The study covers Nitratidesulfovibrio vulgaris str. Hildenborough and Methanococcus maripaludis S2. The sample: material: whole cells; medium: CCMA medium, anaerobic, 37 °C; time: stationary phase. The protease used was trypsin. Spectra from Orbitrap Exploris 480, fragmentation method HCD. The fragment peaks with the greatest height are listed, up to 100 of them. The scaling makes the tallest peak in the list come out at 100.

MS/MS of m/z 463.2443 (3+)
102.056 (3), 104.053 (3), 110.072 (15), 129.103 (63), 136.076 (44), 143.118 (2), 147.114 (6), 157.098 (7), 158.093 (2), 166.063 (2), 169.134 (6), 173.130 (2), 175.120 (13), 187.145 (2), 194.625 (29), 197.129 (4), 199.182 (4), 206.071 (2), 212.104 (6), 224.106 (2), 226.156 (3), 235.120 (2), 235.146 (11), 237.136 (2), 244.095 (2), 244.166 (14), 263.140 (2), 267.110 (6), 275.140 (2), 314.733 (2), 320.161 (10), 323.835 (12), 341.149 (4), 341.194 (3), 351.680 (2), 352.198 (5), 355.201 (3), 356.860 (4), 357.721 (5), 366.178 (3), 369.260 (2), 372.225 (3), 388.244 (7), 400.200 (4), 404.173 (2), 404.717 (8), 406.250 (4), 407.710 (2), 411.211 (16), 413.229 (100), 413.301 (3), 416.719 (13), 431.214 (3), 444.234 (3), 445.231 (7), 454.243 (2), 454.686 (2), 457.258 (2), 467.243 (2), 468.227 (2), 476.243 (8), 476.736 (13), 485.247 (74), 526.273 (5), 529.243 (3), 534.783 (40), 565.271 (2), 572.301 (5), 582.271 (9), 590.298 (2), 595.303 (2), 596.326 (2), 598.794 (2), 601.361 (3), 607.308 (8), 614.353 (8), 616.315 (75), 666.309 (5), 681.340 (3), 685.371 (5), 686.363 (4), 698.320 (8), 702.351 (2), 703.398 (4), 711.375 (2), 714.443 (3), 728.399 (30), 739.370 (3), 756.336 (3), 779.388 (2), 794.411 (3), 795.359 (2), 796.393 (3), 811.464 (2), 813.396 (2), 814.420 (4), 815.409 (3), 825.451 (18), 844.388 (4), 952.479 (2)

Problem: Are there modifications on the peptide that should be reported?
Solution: None.

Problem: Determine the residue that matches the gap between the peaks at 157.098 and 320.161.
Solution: Peak-to-peak difference 163.063; matches tyrosine (Y), residue mass 163.063.

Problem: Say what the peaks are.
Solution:
- y10^2, 616.315
- y8^2, 485.247
- a2, 129.103
- imm Y, 136.076
- y9^2, 534.783
- y3^2, 194.625
- y10^3, 411.211
- imm H, 110.072
- y1, 175.120
- y7^2, 416.719
- y8-NH3^2, 476.736
- int(VY-CO), 235.146
- b3, 320.161
- b11^2, 607.308
- y8-H2O^2, 476.243
- y3, 388.244
- b2, 157.098
- int(HE), 267.110
- y6-H2O, 685.371
- y9-NH3^2, 526.273
- y6^2, 352.198
- y7-H2O, 814.420
- y6-NH3, 686.363
- y9^3, 356.860
- int(YVH), 400.200
- int(YVHE), 529.243
- y7-NH3, 815.409
- imm E, 102.056
- y11^3, 444.234
- int(VHE), 366.178
- int(VH), 237.136
- int(VY), 263.140
- y7-H2O^2, 407.710
- y5, 590.298
- y1-NH3, 158.093
- b11-NH3^2, 598.794

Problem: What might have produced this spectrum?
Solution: GVYVHELSDGRR
Est. probability: 99%